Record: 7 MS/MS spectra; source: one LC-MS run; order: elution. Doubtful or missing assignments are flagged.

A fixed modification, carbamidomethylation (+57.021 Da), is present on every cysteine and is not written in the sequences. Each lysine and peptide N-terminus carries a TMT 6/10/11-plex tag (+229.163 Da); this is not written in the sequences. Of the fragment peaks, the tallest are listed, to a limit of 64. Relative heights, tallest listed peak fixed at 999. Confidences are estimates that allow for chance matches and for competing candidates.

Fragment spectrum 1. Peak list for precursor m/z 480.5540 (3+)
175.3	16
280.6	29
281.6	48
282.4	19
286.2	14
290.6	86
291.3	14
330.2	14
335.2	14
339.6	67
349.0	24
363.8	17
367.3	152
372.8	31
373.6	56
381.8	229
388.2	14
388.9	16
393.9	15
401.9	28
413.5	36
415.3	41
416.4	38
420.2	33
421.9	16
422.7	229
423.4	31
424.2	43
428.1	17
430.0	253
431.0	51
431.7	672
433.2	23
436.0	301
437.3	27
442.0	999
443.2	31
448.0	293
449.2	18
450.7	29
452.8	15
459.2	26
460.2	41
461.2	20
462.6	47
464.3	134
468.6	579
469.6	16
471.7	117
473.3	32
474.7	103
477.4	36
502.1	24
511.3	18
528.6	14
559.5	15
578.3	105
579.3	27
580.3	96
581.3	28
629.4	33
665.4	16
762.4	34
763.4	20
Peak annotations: 420.2 y4+; 578.3 y6+ +TG; 762.4 y8+ +PS; 381.8 y8++; 367.3 b1+ +H; 424.2 b2+ +G; 431.7 b6++; 459.2 y5-H2O+; 580.3 b4-H3PO4+; 290.6 b4-H3PO4++; 422.7 b6-H2O++; 433.2 b7-H3PO4++; 448.0 prec-H3PO4+++; 474.7 prec-H2O+++; 579.3 y6+ isotope; 581.3 b4-H3PO4+ isotope; 763.4 y8+ isotope
Matches:
- HGSS(ph)PSTGASSR, 0.95
Chemical formula: C51[13C]4H92N18[15N]O24P; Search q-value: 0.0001; Order taken from the database: S3-S4, P5-S6, T7-G8, A9-R12

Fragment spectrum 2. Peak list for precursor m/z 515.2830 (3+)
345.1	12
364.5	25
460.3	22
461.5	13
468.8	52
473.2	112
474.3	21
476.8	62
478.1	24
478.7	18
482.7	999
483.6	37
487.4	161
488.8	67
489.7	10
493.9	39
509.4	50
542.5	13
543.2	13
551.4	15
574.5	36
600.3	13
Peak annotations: 473.2 y2+ +PK; 460.3 b2+ +DD; 493.9 y5-H3PO4++; 487.4 b5-H3PO4++; 482.7 prec-H3PO4+++; 474.3 y2+ isotope
Matches:
- DDKSS(ph)PK, 0.80
- DDKS(ph)SPK, 0.15

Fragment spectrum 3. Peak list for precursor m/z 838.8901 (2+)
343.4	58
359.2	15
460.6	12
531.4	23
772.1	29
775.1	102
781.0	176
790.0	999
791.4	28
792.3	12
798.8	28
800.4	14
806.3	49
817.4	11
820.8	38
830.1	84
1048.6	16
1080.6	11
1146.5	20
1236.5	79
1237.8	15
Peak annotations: 343.4 y3+ +PAR; 359.2 b1+ +E; 531.4 b3+ +TA; 1080.6 b8+; 1048.6 y10-H3PO4+; 1236.5 b10-H3PO4+; 790.0 prec-H3PO4++; 830.1 prec-H2O++
Matches:
- ETAPTSTYSS(ph)PAR, 0.70
- ETAPTSTYS(ph)SPAR, 0.10

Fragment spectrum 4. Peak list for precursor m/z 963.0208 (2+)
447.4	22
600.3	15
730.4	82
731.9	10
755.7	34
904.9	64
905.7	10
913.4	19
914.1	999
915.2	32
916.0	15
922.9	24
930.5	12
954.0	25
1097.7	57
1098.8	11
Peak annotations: 447.4 y2+ +AK; 730.4 y5+ +PGE; 600.3 b4+; 1097.7 b7-H3PO4+; 914.1 prec-H3PO4++; 954.0 prec-H2O++; 1098.8 b7-H3PO4+ isotope
Matches:
- SPGEAKS(ph)PGEAK, 0.85
Chemical formula: C72[13C]12H141N17[15N]3O28P; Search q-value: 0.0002; Order taken from the database: S1-E4, A5-S7, P8-E10, A11-K12

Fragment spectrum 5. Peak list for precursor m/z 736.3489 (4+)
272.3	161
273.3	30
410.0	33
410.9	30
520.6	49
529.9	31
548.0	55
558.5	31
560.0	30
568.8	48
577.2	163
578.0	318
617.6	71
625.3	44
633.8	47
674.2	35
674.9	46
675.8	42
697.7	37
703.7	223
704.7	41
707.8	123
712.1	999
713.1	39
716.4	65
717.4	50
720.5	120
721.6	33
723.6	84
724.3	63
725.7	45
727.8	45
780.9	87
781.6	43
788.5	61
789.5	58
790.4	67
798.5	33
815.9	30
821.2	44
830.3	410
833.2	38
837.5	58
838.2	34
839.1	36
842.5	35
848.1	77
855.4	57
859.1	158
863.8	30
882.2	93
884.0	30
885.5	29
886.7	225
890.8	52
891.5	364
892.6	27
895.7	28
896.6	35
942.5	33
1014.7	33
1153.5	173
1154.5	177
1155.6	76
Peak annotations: 272.3 y2+ +PR; 942.5 y8+; 1153.5 y10+ +PN; 577.2 y10++; 633.8 y11++ +I; 837.5 b3+ +KYS; 839.1 b10++; 891.5 b19+++; 886.7 b11-H2O++; 830.3 b10-H2O++ or b10-NH3++; 712.1 prec-H3PO4++++
Matches:
- KYSNS(ph)DNVETIPNSGHMEEPR, 0.65
- KYS(ph)NSDNVETIPNSGHMEEPR, 0.30

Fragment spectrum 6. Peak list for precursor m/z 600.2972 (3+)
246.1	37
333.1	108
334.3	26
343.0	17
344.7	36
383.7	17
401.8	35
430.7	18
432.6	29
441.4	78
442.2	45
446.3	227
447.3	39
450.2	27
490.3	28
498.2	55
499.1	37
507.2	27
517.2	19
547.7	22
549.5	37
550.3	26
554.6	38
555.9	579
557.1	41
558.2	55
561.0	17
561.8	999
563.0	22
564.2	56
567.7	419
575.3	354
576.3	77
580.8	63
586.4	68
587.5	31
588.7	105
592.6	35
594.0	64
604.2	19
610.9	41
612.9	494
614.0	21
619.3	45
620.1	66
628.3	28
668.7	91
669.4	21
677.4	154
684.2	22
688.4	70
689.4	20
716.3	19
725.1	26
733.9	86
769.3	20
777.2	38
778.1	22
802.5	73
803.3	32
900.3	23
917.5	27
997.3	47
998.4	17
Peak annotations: 246.1 y2+ +AR; 333.1 y3+ +S; 446.3 y4+ +L; 575.3 y5+ +E; 688.4 y6+ +L; 802.5 y7+ +N; 401.8 y7++; 917.5 y8+ +D; 997.3 b7+; 612.9 b9++ +NL; 677.4 b10++ +E; 733.9 b11++ +L; 507.2 b8-H3PO4++; 628.3 b10-H3PO4++; 668.7 b10-H2O++ or b10-NH3++; 567.7 prec-H3PO4+++; 447.3 y4+ isotope; 576.3 y5+ isotope; 689.4 y6+ isotope; 803.3 y7+ isotope; 998.4 b7+ isotope
Matches:
- SLSS(ph)PTDNLELSAR, 0.85
- SLSSPT(ph)DNLELSAR, 0.10
Chemical formula: C69[13C]4H125N19[15N]O30P; Order taken from the database: S1-T6, A13-R14

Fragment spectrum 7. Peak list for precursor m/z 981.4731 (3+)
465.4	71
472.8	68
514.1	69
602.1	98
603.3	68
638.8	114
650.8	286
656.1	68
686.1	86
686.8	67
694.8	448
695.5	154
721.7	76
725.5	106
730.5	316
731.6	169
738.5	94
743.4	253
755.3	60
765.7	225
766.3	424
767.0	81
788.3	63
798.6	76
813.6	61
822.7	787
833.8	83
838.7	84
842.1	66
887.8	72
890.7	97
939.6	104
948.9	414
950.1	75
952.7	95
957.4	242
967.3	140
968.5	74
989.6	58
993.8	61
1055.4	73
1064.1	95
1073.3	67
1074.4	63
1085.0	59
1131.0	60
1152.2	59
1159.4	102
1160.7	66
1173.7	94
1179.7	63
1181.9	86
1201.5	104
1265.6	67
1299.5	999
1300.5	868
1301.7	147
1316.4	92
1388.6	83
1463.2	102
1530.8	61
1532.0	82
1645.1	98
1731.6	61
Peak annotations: 738.5 y6+; 1299.5 y11+; 650.8 y11++; 743.4 b5+; 1388.6 b11+; 694.8 b11++; 730.5 b12++ +A; 1530.8 b13+ +A; 766.3 b13++; 822.7 b14++ +I; 1201.5 y11-H3PO4+; 725.5 b5-H2O+; 813.6 b14-H2O++; 948.9 prec-H3PO4+++; 1300.5 y11+ isotope
Matches:
- EPTSVSDSENIAAIPS(ph)PVTS(ph)PVLSR, 0.50
- EPTSVSDSENIAAIPS(ph)PVTSPVLS(ph)R, 0.15
- EPTSVSDSENIAAIPSPVT(ph)S(ph)PVLSR, 0.10
- EPTSVSDSENIAAIPSPVTS(ph)PVLS(ph)R, 0.10

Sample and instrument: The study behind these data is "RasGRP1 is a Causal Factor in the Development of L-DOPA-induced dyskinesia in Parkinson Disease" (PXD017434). organism=Mus musculus. Sample conditions: material: striatum; treatment: L-DOPA; extract: phosphopeptide enrichment (Fe-NTA). The protease here was trypsin. The instrument in this experiment was Orbitrap Fusion; ions were fragmented by CID. Low-resolution MS/MS; allow 0.5 m/z on fragment masses.